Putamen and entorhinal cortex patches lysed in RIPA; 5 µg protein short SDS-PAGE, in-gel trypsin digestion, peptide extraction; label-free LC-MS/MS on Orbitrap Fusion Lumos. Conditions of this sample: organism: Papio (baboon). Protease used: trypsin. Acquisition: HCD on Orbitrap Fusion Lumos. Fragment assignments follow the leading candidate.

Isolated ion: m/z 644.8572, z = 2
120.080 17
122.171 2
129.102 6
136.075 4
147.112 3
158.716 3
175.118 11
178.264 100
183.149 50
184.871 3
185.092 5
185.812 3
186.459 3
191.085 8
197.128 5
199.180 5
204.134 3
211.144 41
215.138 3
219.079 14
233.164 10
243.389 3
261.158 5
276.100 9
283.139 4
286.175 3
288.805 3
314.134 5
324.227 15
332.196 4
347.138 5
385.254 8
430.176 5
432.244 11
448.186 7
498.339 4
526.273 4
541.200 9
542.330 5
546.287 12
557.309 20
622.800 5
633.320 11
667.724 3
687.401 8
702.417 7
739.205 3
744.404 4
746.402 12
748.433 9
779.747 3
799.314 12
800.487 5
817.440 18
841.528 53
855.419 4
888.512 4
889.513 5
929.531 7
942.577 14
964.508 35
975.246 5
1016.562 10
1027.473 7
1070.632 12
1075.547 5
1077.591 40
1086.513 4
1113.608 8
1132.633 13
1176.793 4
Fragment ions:
175.118 y1 +R
385.254 y3 +PL
498.339 y4 +I
841.528 y7 +PVF
942.577 y8 +T
1070.632 y10 +GA
219.079 b2 +M[Oxidation]A
276.100 b3 +G
347.138 b4 +A
448.186 b5 +T
283.139 b4-CH4SO
430.176 b5-H2O
191.085 a2
324.227 IPL internal
120.080 imm F
Likeliest peptide: M[Oxidation]AGATPVFIPLR
Match probability: 0.99
Also possible: none in contention
Modifications: oxidation on M1
Mass error: -0.8 ppm
Share of listed intensity explained: 24%
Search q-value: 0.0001
Protein match: Kynurenine--oxoglutarate transaminase 3 (KYAT3, A0A096NBE6)
Protein positions: 168-179
Order not fixed by the main ion series: M1-A2, P6-F8, P10-L11